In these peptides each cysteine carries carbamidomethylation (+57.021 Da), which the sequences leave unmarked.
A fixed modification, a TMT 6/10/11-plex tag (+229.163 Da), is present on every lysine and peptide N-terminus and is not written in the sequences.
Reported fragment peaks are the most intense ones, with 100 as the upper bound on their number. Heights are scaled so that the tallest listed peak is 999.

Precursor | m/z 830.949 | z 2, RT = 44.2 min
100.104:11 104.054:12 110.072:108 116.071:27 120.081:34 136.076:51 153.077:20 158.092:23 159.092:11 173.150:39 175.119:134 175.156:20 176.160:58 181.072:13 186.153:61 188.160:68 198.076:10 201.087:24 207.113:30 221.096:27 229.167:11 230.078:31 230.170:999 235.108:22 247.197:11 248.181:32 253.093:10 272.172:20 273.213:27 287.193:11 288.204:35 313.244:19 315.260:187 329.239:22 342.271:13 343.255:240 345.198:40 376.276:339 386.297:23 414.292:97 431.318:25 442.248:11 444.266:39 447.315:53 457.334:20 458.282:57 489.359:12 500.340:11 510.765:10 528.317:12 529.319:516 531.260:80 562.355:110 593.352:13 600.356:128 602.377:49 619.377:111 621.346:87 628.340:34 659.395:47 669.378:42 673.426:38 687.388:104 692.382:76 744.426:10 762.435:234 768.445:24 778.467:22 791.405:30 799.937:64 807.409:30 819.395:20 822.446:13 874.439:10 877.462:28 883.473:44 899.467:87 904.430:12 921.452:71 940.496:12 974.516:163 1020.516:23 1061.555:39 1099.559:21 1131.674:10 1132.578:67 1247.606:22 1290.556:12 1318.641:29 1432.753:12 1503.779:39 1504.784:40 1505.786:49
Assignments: 376.276 [y1+ +K], 562.355 [y2+ +W], 619.377 [y3+ +G], 762.435 [y4+ +E[Methyl]], 877.462 [y5+ +D], 974.516 [y6+ +P], 1061.555 [y7+ +S], 1132.578 [y8+ +A], 1247.606 [y9+ +D], 1318.641 [y10+ +A], 343.255 [b1+ +I], 414.292 [b2+ +A], 529.319 [b3+ +D], 600.356 [b4+ +A], 687.388 [b5+ +S], 899.467 [b7+ +PD], 744.426 [y4-H2O+], 669.378 [b5-H2O+], 315.260 [a1+], 386.297 [a2+], 659.395 [a5+], 822.446 [precursor-NH3++], 201.087 [int E[Methyl]G], 159.092 [imm(W)], 230.170 [whole tag]
Assignment: IADASPDE[Methyl]GWK, probability 90%
Calculated monoisotopic mass: 1659.8874 Da
Backbone bonds with an ion: 10 of 10
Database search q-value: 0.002
Neutral mass: 1659.883 Da

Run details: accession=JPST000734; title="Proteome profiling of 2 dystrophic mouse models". The specimen is from Mus musculus. Proteins were digested with trypsin. Which instrument and fragmentation? Q Exactive and HCD.